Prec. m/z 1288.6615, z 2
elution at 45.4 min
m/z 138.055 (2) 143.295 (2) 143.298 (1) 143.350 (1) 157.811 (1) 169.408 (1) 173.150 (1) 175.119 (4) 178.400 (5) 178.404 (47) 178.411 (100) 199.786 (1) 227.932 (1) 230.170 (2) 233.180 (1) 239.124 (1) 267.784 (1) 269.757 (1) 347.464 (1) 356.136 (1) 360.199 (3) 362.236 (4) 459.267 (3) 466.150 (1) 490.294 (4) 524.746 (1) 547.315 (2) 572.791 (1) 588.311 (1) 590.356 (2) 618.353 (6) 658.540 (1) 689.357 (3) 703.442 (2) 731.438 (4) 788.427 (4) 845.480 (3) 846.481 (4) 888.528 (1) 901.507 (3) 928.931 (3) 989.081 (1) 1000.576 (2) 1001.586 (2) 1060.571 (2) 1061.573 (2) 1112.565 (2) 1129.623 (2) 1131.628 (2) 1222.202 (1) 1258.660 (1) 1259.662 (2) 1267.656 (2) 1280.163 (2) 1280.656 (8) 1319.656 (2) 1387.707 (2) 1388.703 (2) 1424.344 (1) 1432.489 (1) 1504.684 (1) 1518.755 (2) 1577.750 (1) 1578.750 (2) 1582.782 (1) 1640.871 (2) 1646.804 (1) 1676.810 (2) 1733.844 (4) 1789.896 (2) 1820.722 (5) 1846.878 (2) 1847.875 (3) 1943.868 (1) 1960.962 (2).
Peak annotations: 175.119 = y1 +R, 360.199 = y3 +GQ, 459.267 = y4 +V, 588.311 = y5 +E, 689.357 = y6 +T, 788.427 = y7 +V, 901.507 = y8 +I, 1000.576 = y9 +V, 1129.623 = y10 +E, 1258.660 = y11 +E, 1387.707 = y12 +E, 362.236 = b1 +[+304.2071]-G, 490.294 = b2 +Q, 547.315 = b3 +G, 618.353 = b4 +A, 731.438 = b5 +L, 845.480 = b6 +N, 1060.571 = b8 +SQ, 590.356 = a4, 703.442 = a5, 846.481 = b6 M+1, 1001.586 = y9 M+1, 1061.573 = b8 M+1, 1259.662 = y11 M+1, 1388.703 = y12 M+1
Peptide call: [+304.2071]-GQGALNSQEEEEVIVTEVGQR
Conf.: secure, 99%
Molecular formula: C101[13C]7H179N29[15N]2O41 | Calculated mass: 2575.3050 Da | Precursor mass error: +1.3 ppm | Intensity explained: 22% | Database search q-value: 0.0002 | Source protein: A-kinase anchor protein 12 (AKAP12, Q02952) | Protein's organism: Homo sapiens | Specificity: one end was not made by the enzyme | Order not shown by the fragments: S7-Q8, G19-Q20

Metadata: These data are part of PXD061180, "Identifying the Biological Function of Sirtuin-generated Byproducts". Sampled organism(s): Homo sapiens. Sample conditions: strain: HCT116; material: cell lysate; extract: soluble fraction after 48-58 °C heat gradient; multiplexed treatments: water control, O-acetyl-ADP-ribose, ADP-ribose, nicotinamide, NAD, AMP (1 mM each). Enzymatic digestion was performed using trypsin. Spectra were acquired by HCD fragmentation; the instrument was Orbitrap Fusion Lumos.